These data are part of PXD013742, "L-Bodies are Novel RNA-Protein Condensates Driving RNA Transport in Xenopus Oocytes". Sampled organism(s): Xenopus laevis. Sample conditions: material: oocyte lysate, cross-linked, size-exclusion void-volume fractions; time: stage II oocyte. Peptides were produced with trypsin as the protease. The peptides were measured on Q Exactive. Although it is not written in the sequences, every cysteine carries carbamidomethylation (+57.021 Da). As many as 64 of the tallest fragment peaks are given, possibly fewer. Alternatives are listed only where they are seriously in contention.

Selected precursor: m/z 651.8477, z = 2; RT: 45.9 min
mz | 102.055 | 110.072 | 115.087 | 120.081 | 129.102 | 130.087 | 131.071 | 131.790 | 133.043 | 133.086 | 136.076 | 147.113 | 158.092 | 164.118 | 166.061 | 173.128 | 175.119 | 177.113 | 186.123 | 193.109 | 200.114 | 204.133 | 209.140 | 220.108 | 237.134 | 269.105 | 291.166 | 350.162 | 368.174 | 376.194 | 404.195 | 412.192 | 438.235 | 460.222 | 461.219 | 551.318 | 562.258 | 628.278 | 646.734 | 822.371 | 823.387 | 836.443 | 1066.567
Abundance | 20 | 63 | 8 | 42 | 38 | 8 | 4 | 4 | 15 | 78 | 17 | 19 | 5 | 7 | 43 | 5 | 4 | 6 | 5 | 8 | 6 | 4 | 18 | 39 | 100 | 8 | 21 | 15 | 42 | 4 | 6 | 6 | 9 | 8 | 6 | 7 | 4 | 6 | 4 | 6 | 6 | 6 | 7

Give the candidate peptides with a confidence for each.
VHMVGIDIFSGK
Conf.: confident
Other contenders: none found

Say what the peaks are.
110.072 imm(H), 120.081 imm(F), 129.102 y1-H2O, 130.087 y1-NH3, 147.113 y1, 186.123 y2-H2O, 204.133 y2, 209.140 a2, 237.134 b2, 269.105 int HM, 291.166 y3, 350.162 b3-H2O, 368.174 b3, 438.235 y4, 551.318 y5, 836.443 y8, 1066.567 y10

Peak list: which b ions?
b2 and b3.

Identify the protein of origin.
Eukaryotic translation initiation factor 5A-1 (eif5a.L, Q7ZXG3), residues 56 to 67.